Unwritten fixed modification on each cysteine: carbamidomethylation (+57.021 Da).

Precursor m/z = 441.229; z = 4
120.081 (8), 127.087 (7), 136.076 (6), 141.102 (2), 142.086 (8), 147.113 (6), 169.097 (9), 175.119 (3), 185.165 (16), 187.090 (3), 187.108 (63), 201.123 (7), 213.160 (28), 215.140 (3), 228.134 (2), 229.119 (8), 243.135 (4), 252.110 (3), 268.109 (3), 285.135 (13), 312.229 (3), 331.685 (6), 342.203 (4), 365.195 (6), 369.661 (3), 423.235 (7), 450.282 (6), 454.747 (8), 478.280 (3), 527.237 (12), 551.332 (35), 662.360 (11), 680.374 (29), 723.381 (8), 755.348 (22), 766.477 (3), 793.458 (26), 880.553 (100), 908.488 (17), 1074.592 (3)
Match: DVFHNQLDLETFRK
ID confidence: 0.90
Other possibilities: nothing close
Chemical formula: C79H120N22O24 | Theoretical neutral mass: 1760.8846 Da | Share of listed intensity explained: 52% | Bond coverage: 6 of 13 | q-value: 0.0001 | Species: Trichoplusia ni | Precursor neutral mass: 1760.887 Da | Residues whose order the peaks leave open: D1-L7, F12-R13
Fragment ions:
120.081 8 imm(F)
127.087 7 n/a
136.076 6 n/a
141.102 2 n/a
142.086 8 n/a
147.113 6 y1
169.097 9 n/a
175.119 3 n/a
185.165 16 n/a
187.090 3 n/a
187.108 63 a2
201.123 7 internal LD-CO
213.160 28 n/a
215.140 3 internal LE-CO
228.134 2 n/a
229.119 8 internal LD
243.135 4 internal LE
252.110 3 internal HN
268.109 3 n/a
285.135 13 internal FH
312.229 3 n/a
331.685 6 y5-H2O^2
342.203 4 internal LDL
365.195 6 n/a
369.661 3 n/a
423.235 7 n/a
450.282 6 y3
454.747 8 y7^2
478.280 3 n/a
527.237 12 internal FHNQ
551.332 35 y4
662.360 11 y5-H2O
680.374 29 y5
723.381 8 n/a
755.348 22 n/a
766.477 3 n/a
793.458 26 y6
880.553 100 n/a
908.488 17 y7
1074.592 3 n/a

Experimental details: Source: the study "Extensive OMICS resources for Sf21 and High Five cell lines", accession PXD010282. Species in the dataset: Spodoptera frugiperda and Trichoplusia ni. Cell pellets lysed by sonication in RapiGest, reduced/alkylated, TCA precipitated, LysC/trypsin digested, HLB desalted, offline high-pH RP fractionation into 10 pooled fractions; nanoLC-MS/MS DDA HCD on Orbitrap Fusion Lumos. The sample: strain: High Five; material: cells; extract: tryptic peptides, high pH reversed-phase prefractionated; method: MaxQuant Andromeda peak list, HCD FTMS. Protease used: trypsin. Charge deconvolution was applied to those fragments whose charge was readable.